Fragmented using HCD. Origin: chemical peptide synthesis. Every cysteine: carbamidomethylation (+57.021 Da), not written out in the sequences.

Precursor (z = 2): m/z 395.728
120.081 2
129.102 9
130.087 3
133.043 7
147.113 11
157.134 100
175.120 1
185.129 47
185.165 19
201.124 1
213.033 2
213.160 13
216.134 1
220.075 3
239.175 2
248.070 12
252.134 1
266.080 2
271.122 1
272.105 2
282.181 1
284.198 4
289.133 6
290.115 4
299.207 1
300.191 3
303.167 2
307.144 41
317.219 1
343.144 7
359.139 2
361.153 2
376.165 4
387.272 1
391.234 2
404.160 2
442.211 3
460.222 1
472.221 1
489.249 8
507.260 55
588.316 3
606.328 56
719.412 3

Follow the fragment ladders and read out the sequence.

The precursor m/z of 395.728 at charge 2+ translates to a neutral mass of 789.441 Da.

y series, read from the C-terminus, beginning at water plus a proton (19.018):
y1 147.113: +128.095 = K
y2 307.144: +160.031 = C(+57.02)
y4 507.260: +200.116 = a gap that may be L/I + S, or T + V (this step gives no order)
y5 606.328: +99.068 = V
y6 719.412: +113.084 = L/I
Between the last y ion and the whole peptide (MH+): 71.04 = A

b series, read from the N-terminus, starting from a proton (1.007):
b2 185.129: +184.122 = a gap that may be A + L/I (this step gives no order)
b3 284.198: +99.069 = V

The steps fix ALV{200.116}CK, where a mass stands for residues that they leave open. Leu and Ile weigh the same, so both are written L.

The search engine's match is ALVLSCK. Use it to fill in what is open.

LS accounts for the 200.116 gap (calc. 200.116).
Calculated mass 789.442 Da; observed 789.441 Da.

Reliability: 0.98
Identified fragments:
147.113	y1
307.144	y2
507.260	y4
606.328	y5
719.412	y6
185.129	b2
284.198	b3
129.102	y1-H2O
130.087	y1-NH3
289.133	y2-H2O
290.115	y2-NH3
376.165	y3-H2O
489.249	y4-H2O
588.316	y5-H2O
157.134	a2
185.165	internal LV-CO
201.124	internal LS
213.160	internal LV
220.075	internal SC-CO
248.070	internal SC
282.181	internal VLS-H2O
300.191	internal VLS
343.144	internal LSC-H2O
361.153	internal LSC
460.222	internal VLSC
133.043	imm(C(cam))